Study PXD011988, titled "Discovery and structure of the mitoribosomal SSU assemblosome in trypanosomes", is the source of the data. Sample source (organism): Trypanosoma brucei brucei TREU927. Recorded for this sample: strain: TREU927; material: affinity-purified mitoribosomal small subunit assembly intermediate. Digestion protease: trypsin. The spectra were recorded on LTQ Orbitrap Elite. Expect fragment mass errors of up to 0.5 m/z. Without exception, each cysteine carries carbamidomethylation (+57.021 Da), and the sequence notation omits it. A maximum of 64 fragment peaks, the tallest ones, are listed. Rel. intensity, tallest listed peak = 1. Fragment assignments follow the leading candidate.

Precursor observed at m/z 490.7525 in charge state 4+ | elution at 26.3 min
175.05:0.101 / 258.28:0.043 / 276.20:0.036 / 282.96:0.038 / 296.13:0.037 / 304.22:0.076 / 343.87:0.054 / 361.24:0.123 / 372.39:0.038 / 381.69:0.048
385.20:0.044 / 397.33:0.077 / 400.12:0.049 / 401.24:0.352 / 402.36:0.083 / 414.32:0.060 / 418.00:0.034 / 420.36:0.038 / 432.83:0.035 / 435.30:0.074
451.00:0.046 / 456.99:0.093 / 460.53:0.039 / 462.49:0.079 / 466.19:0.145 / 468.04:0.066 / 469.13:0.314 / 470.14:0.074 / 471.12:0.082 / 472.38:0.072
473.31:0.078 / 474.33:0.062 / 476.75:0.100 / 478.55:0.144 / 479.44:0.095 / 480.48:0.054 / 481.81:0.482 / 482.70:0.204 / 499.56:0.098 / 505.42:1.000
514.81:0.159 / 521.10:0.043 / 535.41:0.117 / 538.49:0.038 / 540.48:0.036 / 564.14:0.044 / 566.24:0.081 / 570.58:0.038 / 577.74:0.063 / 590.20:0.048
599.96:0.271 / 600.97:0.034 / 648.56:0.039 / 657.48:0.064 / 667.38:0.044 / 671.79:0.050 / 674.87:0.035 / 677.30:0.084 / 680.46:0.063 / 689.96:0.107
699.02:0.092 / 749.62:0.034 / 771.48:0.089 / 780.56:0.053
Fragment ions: y1 at 175.05, y2 at 304.22, y3 at 401.24, b9++ at 535.41, b12++ at 699.02, b12-H2O++ at 689.96, b13-H2O++ at 771.48, b10++ or y15+++ at 599.96, y3 13C at 402.36
Suggested sequence: YRTGVHIELEPTYPER
Probability correct: 0.99
PTMs: none | Molecular formula: C88H134N24O27 | Calculated monoisotopic mass: 1958.9850 Da | Explained intensity: 20% | Backbone bonds with an ion: 5 of 15 | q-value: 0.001 | Neutral mass: 1958.981 Da | Residues whose order the peaks leave open: Y1-L9, E10-T12